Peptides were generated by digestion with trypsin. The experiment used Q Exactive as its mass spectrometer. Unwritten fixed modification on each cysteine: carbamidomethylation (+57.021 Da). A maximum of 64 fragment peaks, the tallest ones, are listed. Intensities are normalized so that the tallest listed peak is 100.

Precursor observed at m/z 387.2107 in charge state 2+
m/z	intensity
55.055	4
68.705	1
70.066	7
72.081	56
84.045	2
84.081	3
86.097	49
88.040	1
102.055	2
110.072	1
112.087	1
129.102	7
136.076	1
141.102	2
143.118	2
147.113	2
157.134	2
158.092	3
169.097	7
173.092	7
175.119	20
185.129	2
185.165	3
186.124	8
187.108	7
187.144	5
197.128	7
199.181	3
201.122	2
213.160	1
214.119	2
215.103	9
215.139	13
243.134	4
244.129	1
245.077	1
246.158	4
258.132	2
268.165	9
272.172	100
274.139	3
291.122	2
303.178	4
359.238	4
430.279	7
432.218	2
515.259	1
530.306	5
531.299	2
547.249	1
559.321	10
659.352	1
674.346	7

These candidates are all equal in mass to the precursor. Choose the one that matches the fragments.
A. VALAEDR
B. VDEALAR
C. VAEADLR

Best fit: B
For the b and y ions, the match counts are 2 for A, 7 for B and 2 for C.

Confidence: near certain
What each peak is:
ion	m/z
immonium V	72.081
immonium E-H2O	84.045
immonium L/I	86.097
immonium D	88.040
immonium E	102.055
immonium R-NH3	112.087
internal AL-CO	157.134
y1-NH3	158.092
y1	175.119
internal AL	185.129
a2	187.108
b2	215.103
internal DE	245.077
y2	246.158
y3	359.238
y4	430.279
y5	559.321
y6	674.346